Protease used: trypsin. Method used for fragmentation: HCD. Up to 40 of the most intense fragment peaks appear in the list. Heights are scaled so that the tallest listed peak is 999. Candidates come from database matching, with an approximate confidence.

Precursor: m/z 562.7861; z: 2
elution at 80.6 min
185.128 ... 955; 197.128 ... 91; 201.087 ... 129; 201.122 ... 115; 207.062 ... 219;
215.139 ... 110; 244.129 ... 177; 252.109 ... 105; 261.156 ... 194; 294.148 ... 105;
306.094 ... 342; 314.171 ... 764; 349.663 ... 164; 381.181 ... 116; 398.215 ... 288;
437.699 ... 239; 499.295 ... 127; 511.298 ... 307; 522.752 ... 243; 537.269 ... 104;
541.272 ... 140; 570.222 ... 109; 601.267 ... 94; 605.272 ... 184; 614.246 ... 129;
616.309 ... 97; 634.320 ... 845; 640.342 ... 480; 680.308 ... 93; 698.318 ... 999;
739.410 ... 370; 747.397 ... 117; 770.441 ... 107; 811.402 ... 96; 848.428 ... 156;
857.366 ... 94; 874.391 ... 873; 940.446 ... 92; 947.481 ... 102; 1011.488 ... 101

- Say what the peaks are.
  y2	294.148
y3	381.181
y5	601.267
y6	698.318
y6++	349.663
y7	811.402
y8	940.446
y9	1011.488
b2	185.128
b3	314.171
y5-CH4SO	537.269
y6-CH4SO	634.320
y6-H2O	680.308
y9-CH4SO	947.481

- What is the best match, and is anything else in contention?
  IAELPGYSM(+15.99)K 0.99

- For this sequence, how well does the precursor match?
  The calculated m/z equals 562.7864; accordingly, the error equals -0.6 ppm.

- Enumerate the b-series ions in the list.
  b2 and b3.

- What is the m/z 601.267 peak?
  m/z 601.267 = y5; the last 5 residues (GYSMK), charge 1+.